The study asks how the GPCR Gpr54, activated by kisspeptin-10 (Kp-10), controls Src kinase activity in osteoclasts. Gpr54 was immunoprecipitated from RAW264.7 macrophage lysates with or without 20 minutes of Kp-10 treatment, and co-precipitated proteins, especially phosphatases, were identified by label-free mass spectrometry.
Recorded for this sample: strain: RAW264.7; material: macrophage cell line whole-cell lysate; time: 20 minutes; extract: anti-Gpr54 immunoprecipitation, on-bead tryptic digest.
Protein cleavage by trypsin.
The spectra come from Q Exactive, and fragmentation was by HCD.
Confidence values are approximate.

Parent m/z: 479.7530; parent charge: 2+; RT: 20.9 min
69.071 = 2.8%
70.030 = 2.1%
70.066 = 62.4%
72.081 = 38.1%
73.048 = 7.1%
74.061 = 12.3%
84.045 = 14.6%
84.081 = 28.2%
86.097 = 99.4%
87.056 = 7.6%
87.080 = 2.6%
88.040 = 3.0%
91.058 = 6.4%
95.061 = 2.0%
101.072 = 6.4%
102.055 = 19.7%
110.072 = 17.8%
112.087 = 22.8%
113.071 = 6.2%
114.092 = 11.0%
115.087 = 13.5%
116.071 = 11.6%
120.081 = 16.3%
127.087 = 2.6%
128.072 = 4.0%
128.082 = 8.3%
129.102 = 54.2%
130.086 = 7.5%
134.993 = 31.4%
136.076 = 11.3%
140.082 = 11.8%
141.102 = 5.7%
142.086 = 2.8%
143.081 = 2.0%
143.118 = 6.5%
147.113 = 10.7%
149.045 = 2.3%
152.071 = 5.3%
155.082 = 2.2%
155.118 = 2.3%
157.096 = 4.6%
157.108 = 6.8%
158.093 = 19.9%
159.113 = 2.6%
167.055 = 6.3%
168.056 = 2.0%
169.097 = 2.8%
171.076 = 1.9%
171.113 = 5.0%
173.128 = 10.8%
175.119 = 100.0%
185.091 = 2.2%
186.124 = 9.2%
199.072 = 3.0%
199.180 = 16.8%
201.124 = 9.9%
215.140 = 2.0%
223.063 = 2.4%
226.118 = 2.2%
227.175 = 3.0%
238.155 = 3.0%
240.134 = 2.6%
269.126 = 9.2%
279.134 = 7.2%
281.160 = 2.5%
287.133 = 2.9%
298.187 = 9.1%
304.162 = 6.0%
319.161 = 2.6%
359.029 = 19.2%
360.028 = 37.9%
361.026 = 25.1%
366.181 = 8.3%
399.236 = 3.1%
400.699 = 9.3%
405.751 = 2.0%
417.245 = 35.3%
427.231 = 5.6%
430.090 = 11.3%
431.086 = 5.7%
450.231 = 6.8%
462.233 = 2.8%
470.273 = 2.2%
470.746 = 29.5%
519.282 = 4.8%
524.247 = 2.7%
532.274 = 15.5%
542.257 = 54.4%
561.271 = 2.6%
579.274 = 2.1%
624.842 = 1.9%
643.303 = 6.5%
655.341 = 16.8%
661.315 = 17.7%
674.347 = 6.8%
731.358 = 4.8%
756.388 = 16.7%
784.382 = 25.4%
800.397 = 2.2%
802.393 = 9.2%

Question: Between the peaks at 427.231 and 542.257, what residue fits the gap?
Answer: A gap of 115.026 fits aspartate (D), residue mass 115.027.

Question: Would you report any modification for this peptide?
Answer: Yes, it bears formylation on the N-terminus.

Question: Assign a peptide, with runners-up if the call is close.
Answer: (+27.99)-LREDLER [probable, 85%]

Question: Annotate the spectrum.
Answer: 84.05: immonium E-H2O, 86.10: immonium L/I, 88.04: immonium D, 102.06: immonium E, 112.09: immonium R-NH3, 114.09: a1, 142.09: b1, 157.11: y1-H2O, 158.09: y1-NH3, 175.12: y1, 281.16: b2-NH3, 287.13: y2-NH3, 298.19: b2, 304.16: y2, 399.24: a3, 400.70: y6-NH3(2+), 417.25: y3, 427.23: b3, 470.75: p-H2O(2+), 524.25: b4-H2O, 532.27: y4, 542.26: b4, 643.30: y5-H2O, 655.34: b5, 661.32: y5, 756.39: a6, 784.38: b6, 800.40: y6-NH3

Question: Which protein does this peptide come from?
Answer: Small ribosomal subunit protein uS13 (Rps18, P62270), residues 107 to 113 (other genes whose proteins hold it: 1).

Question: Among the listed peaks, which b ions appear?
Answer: b1, b2, b3, b4, b5 and b6.

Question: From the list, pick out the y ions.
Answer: y1, y2, y3, y4 and y5.